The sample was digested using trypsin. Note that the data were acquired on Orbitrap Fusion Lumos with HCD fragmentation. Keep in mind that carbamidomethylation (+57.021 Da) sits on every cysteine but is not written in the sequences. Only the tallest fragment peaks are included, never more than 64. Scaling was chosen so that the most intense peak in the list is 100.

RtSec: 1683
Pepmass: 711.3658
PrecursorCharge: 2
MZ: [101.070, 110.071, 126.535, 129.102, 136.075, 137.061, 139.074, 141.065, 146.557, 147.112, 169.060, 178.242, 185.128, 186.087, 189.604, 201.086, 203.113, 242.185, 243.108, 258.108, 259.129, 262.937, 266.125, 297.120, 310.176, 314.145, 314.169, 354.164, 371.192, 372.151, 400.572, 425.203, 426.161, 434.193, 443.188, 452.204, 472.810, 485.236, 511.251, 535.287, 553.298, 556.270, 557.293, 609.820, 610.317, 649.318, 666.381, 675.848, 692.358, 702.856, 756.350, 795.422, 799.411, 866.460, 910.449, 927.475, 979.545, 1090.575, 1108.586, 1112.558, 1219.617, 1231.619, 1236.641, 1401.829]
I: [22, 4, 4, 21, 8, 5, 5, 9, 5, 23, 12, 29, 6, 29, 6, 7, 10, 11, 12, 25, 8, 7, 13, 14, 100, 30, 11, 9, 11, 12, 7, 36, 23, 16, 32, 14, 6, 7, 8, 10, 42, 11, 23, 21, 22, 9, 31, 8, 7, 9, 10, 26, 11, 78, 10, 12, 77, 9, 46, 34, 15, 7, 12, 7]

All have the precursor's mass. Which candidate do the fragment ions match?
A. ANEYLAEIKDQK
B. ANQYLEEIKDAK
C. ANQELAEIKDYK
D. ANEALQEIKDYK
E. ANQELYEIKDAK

Candidate C: ANQELAEIKDYK. Match counts for b and y ions: 4 for A, 6 for B, 17 for C, 11 for D and 10 for E.

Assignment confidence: 0.99
Assigned peaks: Q immonium at 101.070; y1-H2O at 129.102; Y immonium at 136.075; y1 at 147.112; b2-NH3 at 169.060; int LA at 185.128; b2 at 186.087; int AE at 201.086; int IK at 242.185; int NQ at 243.108; int QE at 258.108; b3-NH3 at 297.120; y2 at 310.176; b3 at 314.145; int ELA at 314.169; int QEL at 371.192; int NQE at 372.151; y3 at 425.203; b4-NH3 at 426.161; b4 at 443.188; int NQEL at 485.236; y4-H2O at 535.287; y4 at 553.298; b5 at 556.270; y10-H2O^2 at 609.820; y10-NH3^2 at 610.317; y5 at 666.381; y11^2 at 675.848; precursor-NH3^2 at 702.856; b7 at 756.350; y6 at 795.422; y7 at 866.460; y8 at 979.545; y9-H2O at 1090.575; y9 at 1108.586; b10 at 1112.558; y10-NH3 at 1219.617; y10 at 1236.641